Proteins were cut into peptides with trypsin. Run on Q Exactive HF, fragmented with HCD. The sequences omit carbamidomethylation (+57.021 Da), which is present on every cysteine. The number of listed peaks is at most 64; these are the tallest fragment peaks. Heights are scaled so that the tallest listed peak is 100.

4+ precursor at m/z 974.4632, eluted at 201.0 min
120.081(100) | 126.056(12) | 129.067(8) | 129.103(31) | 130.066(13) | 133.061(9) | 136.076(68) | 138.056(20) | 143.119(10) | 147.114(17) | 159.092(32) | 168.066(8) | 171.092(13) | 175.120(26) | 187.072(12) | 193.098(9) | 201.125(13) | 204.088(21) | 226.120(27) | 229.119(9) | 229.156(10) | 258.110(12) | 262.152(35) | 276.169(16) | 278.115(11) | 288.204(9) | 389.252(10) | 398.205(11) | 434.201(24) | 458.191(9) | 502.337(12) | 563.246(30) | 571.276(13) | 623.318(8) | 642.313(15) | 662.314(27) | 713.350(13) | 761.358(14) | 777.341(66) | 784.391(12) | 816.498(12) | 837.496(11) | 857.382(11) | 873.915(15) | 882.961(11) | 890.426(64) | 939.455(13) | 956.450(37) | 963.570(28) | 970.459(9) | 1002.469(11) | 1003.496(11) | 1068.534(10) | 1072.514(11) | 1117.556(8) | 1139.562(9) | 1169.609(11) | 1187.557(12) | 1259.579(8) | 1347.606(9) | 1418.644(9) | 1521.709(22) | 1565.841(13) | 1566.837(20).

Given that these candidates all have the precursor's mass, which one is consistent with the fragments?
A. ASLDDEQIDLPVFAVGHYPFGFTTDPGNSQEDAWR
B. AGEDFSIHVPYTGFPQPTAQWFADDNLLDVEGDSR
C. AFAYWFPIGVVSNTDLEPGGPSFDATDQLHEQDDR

The peptide is AGEDFSIHVPYTGFPQPTAQWFADDNLLDVEGDSR (B).

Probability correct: 0.99
Assignments: 175.120 -> y_1 | 262.152 -> y_2 | 434.201 -> y_4 | 563.246 -> y_5 | 662.314 -> y_6 | 777.341 -> y_7 | 890.426 -> y_8 | 1117.556 -> y_10 | 1347.606 -> y_12 | 1418.644 -> y_13 | 1187.557 -> y_21^2 | 129.067 -> b_2 | 258.110 -> b_3 | 857.382 -> b_8 | 956.450 -> b_9 | 1521.709 -> b_14 | 761.358 -> b_14^2 | 873.915 -> b_16^2 | 1072.514 -> b_20^2 | 187.072 -> internal GE | 201.125 -> internal SI | 226.120 -> internal PQ | 229.119 -> internal LD | 398.205 -> internal QPTA | 458.191 -> internal DDNL | 623.318 -> internal PQPTAQ | 120.081 -> Imm-F | 136.076 -> Imm-Y | 159.092 -> Imm-W